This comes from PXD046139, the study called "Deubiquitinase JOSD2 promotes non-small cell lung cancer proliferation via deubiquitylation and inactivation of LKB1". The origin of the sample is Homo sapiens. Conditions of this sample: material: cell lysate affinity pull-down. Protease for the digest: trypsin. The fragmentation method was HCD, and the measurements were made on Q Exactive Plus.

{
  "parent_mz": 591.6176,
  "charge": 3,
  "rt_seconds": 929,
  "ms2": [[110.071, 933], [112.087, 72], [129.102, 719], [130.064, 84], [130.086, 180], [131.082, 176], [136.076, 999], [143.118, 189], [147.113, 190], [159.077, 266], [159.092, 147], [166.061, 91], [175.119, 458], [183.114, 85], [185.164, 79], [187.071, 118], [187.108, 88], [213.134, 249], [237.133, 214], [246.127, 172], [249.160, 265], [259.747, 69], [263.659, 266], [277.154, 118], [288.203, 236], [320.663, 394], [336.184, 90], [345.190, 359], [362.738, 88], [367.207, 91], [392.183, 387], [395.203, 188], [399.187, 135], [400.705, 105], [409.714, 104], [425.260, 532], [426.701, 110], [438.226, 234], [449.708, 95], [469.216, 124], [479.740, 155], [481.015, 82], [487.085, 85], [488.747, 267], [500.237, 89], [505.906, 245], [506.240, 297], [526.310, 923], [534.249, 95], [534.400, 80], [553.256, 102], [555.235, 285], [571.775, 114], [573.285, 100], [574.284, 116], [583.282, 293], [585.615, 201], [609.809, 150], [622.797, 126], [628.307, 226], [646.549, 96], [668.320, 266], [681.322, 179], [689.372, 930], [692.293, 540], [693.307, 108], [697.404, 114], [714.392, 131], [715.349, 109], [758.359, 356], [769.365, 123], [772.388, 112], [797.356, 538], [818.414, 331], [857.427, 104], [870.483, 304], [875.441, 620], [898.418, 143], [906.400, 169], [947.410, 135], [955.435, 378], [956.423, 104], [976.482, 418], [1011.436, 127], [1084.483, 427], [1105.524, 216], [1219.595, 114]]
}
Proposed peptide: ASVHC[+57.0215]LETGEYTHIR
Probability: 99%
Modified residues: carbamidomethylation on C5
Matched intensity: 66%
Cleavages seen: 13 of 14
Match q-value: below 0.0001
Protein: THO complex subunit 2 (THOC2, Q8NI27)
Taxon: Homo sapiens
Observed mass: 1771.831 Da
Order taken from the database: A1-S2
Assignments: 136.076 [immonium Y], 110.071 [immonium H], 689.372 [y5], 526.310 [y4], 875.441 [y7], 797.356 [b7], 425.260 [y3], 175.119 [y1], 1084.483 [b10], 976.482 [y8], 955.435 [b9], 345.190 [y5 2+], 758.359 [y12 2+], 818.414 [y6], 506.240 [y12 3+ M+1], 555.235 [b5], 488.747 [y8 2+], 668.320 [b6], 263.659 [y4 2+], 159.077 [b2], 213.134 [y3 2+], 505.906 [y12 3+], 288.203 [y2], 438.226 [y7 2+], 1105.524 [y9], 237.133 [internal-VH], 585.615 [parent-H2O 3+], 395.203 [b4], 681.322 [y11-NH3 2+], 131.082 [a2], 479.740 [y8-H2O 2+], 609.809 [y10 2+], 898.418 [b8], 399.187 [b7 2+], 469.216 [b9-H2O 2+], 769.365 [a7], 187.071 [internal-GE], 400.705 [y6-H2O 2+], 857.427 [y7-H2O], 409.714 [y6 2+], 449.708 [b8 2+], 367.207 [a4], 336.184 [y5-H2O 2+], 187.108 [internal-SV], 112.087 [immonium R-NH3]